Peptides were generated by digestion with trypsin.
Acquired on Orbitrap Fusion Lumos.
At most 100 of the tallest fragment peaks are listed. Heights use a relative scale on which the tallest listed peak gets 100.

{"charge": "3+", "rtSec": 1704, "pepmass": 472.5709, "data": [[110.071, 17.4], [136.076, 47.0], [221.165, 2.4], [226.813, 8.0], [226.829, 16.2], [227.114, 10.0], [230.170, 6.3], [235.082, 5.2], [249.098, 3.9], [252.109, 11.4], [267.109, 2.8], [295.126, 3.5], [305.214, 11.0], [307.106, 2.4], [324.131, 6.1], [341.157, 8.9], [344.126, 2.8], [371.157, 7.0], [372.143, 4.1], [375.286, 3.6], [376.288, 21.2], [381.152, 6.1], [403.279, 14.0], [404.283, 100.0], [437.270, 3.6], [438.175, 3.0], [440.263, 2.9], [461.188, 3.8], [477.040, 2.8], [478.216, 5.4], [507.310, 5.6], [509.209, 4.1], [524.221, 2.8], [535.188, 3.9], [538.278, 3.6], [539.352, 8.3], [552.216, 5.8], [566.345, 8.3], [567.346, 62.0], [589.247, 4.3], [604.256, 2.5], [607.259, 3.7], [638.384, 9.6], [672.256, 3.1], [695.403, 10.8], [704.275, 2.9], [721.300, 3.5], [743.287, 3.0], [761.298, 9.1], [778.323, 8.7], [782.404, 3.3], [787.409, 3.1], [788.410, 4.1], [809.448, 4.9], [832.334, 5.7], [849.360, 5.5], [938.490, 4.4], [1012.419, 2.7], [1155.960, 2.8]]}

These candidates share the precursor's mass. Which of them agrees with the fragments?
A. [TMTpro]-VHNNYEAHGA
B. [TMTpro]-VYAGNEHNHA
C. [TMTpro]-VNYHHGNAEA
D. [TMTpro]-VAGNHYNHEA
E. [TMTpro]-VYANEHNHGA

B fits best.

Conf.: high, 99%
Fragment assignments: 110.071 -> imm(H) | 136.076 -> imm(Y) | 227.114 -> y2 | 249.098 -> int. EH-H2O | 252.109 -> int. HN | 267.109 -> int. EH | 295.126 -> y5-H2O++ | 305.214 -> tag ion | 324.131 -> y3-NH3 | 341.157 -> y3 | 376.288 -> a1 | 381.152 -> y7-NH3++ | 404.283 -> b1 | 438.175 -> int. GNEH | 461.188 -> y4-NH3 | 478.216 -> y4 | 538.278 -> b7++ | 539.352 -> a2 | 567.346 -> b2 | 589.247 -> y5-H2O | 607.259 -> y5 | 638.384 -> b3 | 695.403 -> b4 | 704.275 -> y6-NH3 | 721.300 -> y6 | 761.298 -> y7-NH3 | 778.323 -> y7 | 809.448 -> b5 | 832.334 -> y8-NH3 | 849.360 -> y8 | 938.490 -> b6 | 1012.419 -> y9